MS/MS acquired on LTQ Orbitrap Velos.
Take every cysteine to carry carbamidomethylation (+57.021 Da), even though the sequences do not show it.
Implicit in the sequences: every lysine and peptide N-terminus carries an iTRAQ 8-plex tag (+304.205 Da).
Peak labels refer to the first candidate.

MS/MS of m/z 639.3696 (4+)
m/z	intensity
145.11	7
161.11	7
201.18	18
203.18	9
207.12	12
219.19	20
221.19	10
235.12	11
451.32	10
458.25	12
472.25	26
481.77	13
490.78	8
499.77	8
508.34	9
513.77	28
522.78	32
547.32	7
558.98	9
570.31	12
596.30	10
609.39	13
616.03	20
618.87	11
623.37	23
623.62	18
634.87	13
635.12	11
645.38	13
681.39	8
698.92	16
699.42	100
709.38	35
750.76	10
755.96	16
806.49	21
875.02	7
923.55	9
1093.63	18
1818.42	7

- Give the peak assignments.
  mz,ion
207.12,PH-CO internal
235.12,PH internal
451.32,y(1)
472.25,b(6)^2
508.34,y(2)
513.77,b(7)-H2O^2
522.78,b(7)^2
570.31,b(8)-H2O^2
596.30,b(3)
609.39,y(3)
616.03,y(11)^3
623.37,prec-CH4SO^4
623.62,prec-CH4SO^4 isotope
634.87,prec-H2O^4
635.12,prec-H2O^4 isotope
645.38,b(4)-CH4SO
681.39,a(4)
699.42,y(7)^2
709.38,b(4)
755.96,y(8)^2
806.49,y(9)^2
875.02,y(10)^2
923.55,y(11)^2
1093.63,b(8)-CH4SO

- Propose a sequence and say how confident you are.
  M(ox)SGLPHTIPCKVTGK
Assignment confidence: firm, 99%
Other candidates: n/a

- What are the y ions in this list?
  y1, y2, y3, y7, y8, y9, y10 and y11.

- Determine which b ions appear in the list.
  b3, b4, b6 and b7.

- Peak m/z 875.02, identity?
  Identity of m/z 875.02: y(10)^2 - the last 10 residues (HTIPCKVTGK), charge 2+.

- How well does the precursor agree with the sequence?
  Compared with the calculated m/z (639.3708), the error amounts to -1.8 ppm.